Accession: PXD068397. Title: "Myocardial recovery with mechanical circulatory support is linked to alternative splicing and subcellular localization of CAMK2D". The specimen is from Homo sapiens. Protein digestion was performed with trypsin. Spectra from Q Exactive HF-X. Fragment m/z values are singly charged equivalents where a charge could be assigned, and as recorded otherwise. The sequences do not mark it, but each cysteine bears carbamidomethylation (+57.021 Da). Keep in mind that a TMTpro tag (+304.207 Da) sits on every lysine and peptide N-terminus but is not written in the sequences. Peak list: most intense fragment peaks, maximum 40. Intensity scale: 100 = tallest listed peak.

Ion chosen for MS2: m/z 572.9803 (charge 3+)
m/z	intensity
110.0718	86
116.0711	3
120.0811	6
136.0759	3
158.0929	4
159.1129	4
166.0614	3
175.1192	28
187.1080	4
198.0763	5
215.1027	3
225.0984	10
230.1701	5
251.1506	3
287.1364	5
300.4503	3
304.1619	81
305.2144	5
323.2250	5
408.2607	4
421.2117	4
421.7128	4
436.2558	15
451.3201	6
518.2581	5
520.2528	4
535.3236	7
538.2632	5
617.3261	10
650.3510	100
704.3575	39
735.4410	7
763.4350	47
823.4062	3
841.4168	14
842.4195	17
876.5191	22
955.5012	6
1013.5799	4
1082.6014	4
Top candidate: MVDIIHSVVDER (prob. 0.99)
PTMs: only the fixed ones; Elemental formula: C68[13C]7H126N18[15N]2O23S; Theoretical neutral mass: 1715.9201 Da; Share of listed intensity explained: 87%; Bond coverage: 10 of 11; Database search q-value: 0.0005; Protein match: Propionyl-CoA carboxylase beta chain, mitochondrial (PCCB, P05166); Protein positions: 316-327; Organism: Homo sapiens; Observed mass: 1715.919 Da; Peptide ends: one end was not made by the enzyme
Annotation: 110.0718 -> immonium H, 158.0929 -> y1-NH3, 159.1129 -> internal SV-CO, 175.1192 -> y1, 187.1080 -> internal SV, 215.1027 -> internal VD, 225.0984 -> internal HS, 251.1506 -> internal IH, 287.1364 -> y2-NH3, 304.1619 -> y2, 305.2144 -> cleaved tag, 408.2607 -> a1, 421.2117 -> y7^2, 436.2558 -> b1, 518.2581 -> y4, 535.3236 -> b2, 617.3261 -> y5, 650.3510 -> b3, 704.3575 -> y6, 735.4410 -> a4, 763.4350 -> b4, 823.4062 -> y7-H2O, 841.4168 -> y7, 876.5191 -> b5, 1013.5799 -> b6, 1082.6014 -> b7-H2O